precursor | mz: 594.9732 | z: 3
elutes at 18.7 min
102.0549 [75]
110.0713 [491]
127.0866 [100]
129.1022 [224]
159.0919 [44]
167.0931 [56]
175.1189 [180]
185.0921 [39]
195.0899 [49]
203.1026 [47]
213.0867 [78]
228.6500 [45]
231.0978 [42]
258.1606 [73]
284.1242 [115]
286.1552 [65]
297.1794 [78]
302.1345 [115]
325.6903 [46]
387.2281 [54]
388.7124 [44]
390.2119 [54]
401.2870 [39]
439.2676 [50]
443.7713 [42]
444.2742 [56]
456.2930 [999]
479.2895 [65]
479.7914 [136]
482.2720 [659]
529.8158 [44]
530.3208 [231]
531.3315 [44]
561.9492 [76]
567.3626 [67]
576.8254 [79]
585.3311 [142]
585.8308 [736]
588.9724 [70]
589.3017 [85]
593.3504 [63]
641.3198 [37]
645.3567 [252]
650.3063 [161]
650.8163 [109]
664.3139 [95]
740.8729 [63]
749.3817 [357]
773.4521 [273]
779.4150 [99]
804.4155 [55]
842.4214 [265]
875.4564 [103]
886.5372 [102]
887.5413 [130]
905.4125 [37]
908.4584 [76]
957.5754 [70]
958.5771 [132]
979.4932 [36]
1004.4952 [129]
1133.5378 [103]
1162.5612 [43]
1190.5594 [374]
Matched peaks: 175.1189 -> y1 +R; 456.2930 -> y4 +PLA; 228.6500 -> y4²⁺; 593.3504 -> y5 +H; 297.1794 -> y5²⁺; 325.6903 -> y6²⁺ +G; 779.4150 -> y7 +E; 390.2119 -> y7²⁺; 908.4584 -> y8 +E; 979.4932 -> y9 +A; 749.3817 -> y13²⁺; 842.4214 -> y14²⁺ +W; 561.9492 -> y14³⁺; 286.1552 -> b2 +VW; 804.4155 -> b6; 875.4564 -> b7 +A; 1004.4952 -> b8 +E; 1133.5378 -> b9 +E; 1190.5594 -> b10 +G; 664.3139 -> b11²⁺ +H; 439.2676 -> y4-NH3; 740.8729 -> y13-NH3²⁺; 258.1606 -> a2; 1162.5612 -> a10; 588.9724 -> precursor-H2O³⁺; 589.3017 -> precursor-NH3³⁺; 167.0931 -> int. GH-CO; 195.0899 -> int. GH; 102.0549 -> imm(E); 110.0713 -> imm(H); 159.0919 -> imm(W)
Proposed sequence: VWYRQAAEEGHPLAR
Probability correct: 99%
Next best: -
Mods: none | Theoretical neutral mass: 1781.8962 Da | Explained intensity: 49% | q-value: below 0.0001 | Source protein: Sel1 domain protein repeat-containing protein (Amuc_2163, B2UPU2) | Species: Akkermansia muciniphila | Precursor neutral mass: 1781.898 Da | Order taken from the database: Y3-A6, P12-A14
Apparently also in the isolation window: ETALKDEIIR, 2+, precursor 594.34. Ions: 231.0978 -> b2; 302.1345 -> b3; 401.2870 -> y3; 645.3567 -> y5; 773.4521 -> y6; 886.5372 -> y7; 957.5754 -> y8

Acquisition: The sample was obtained from Akkermansia muciniphila ATCC BAA-835. The sample: strain: MucT (ATCC BAA-835); material: cells; medium: basal medium; treatment: vehicle control; time: 12 h. Digested with trypsin. Setup: Orbitrap Exploris 480, HCD.